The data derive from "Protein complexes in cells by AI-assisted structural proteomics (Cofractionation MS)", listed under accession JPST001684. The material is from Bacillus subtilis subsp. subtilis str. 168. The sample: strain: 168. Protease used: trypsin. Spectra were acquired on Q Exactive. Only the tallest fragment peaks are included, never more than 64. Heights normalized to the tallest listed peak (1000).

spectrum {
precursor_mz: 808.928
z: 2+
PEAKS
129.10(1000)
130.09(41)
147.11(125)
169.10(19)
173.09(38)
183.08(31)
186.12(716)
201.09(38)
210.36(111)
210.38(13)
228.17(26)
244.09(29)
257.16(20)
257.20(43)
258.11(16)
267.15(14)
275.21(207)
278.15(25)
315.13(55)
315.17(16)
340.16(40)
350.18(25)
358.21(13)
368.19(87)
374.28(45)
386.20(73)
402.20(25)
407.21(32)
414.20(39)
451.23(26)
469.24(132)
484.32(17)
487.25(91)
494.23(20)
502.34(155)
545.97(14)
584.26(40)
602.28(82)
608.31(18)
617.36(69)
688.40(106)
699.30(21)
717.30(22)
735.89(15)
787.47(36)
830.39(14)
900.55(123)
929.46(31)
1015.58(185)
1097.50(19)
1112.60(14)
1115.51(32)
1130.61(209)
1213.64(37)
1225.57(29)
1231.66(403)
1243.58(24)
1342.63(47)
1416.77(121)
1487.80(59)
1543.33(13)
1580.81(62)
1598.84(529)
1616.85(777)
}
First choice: EAGKTN(+0.98)DLVADQVKK, almost certain
Formula: C68H117N19O26; Share of listed intensity explained: 83%; Bond coverage: 14 of 14; Source protein: Triosephosphate isomerase (tpiA, P27876); Organism: Bacillus subtilis; Observed mass: 1615.841 Da; Residues the ladder does not order: none
Peak assignments:
m/z 147.11: y1+
m/z 275.21: y2+
m/z 374.28: y3+
m/z 502.34: y4+
m/z 617.36: y5+
m/z 688.40: y6+
m/z 787.47: y7+
m/z 900.55: y8+
m/z 1015.58: y9+
m/z 1130.61: y10+
m/z 1231.66: y11+
m/z 1416.77: y13+
m/z 1487.80: y14+
m/z 201.09: b2+
m/z 258.11: b3+
m/z 386.20: b4+
m/z 487.25: b5+
m/z 602.28: b6+
m/z 717.30: b7+
m/z 830.39: b8+
m/z 929.46: b9+
m/z 1243.58: b12+
m/z 129.10: y1-H2O+
m/z 130.09: y1-NH3+
m/z 257.20: y2-H2O+
m/z 1112.60: y10-H2O+
m/z 1213.64: y11-H2O+
m/z 183.08: b2-H2O+
m/z 368.19: b4-H2O+
m/z 469.24: b5-H2O+
m/z 584.26: b6-H2O+
m/z 699.30: b7-H2O+
m/z 1097.50: b11-H2O+
m/z 1225.57: b12-H2O+
m/z 173.09: a2+
m/z 358.21: a4+
m/z 1616.85: p+
m/z 186.12: internal GK
m/z 228.17: internal VK
m/z 244.09: internal DQ
m/z 257.16: internal AGK
m/z 315.13: internal ADQ
m/z 402.20: internal GKTN(+0.98)
m/z 414.20: internal VADQ